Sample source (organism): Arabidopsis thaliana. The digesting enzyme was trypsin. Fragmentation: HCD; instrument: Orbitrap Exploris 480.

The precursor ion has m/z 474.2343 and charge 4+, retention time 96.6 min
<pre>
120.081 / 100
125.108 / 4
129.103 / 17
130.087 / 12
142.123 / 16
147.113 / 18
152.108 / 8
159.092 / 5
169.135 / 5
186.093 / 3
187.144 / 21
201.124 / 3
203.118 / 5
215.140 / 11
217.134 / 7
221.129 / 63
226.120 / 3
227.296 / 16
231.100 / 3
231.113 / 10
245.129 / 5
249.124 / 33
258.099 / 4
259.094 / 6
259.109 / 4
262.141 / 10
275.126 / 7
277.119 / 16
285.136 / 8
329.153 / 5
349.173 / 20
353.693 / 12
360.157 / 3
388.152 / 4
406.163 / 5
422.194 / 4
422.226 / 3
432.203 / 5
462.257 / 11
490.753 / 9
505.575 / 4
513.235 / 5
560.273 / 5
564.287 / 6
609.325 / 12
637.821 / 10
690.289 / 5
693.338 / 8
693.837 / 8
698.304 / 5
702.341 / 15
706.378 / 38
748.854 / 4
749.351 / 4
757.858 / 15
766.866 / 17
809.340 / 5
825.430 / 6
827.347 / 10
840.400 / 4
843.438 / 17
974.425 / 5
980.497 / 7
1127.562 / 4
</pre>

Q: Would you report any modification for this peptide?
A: Modifications to report: none.

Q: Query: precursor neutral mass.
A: First m/z − 1.00728, then × 4: 1892.908 Da.

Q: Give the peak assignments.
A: 120.081 immonium F; 129.103 y1-H2O; 130.087 y1-NH3; 147.113 y1; 187.144 a2; 201.124 int. LS; 215.140 b2; 217.134 int. PF-CO; 221.129 int. TF-CO; 231.100 int. EE-CO; 231.113 int. TF-H2O; 245.129 int. PF; 249.124 int. TF; 259.094 int. EE; 259.109 int. FE-H2O; 262.141 y2; 275.126 int. HH; 277.119 int. FE; 285.136 int. FH; 349.173 y3; 353.693 y6++; 388.152 int. FEE-H2O; 406.163 int. FEE; 422.194 int. FHH; 422.226 y7++; 432.203 int. FFH; 462.257 y4; 490.753 y8++; 560.273 int. PFLSD; 564.287 y9++; 609.325 y5; 637.821 y10++; 693.338 y11-H2O++; 693.837 y11-H2O++ isotope; 702.341 y11++; 706.378 y6; 749.351 b6-H2O; 757.858 y12-H2O++; 766.866 y12++; 825.430 y7-H2O; 840.400 y13++; 843.438 y7; 980.497 y8; 1127.562 y9

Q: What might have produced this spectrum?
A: LTFEEFFHHPFLSDK
Match probability: 0.99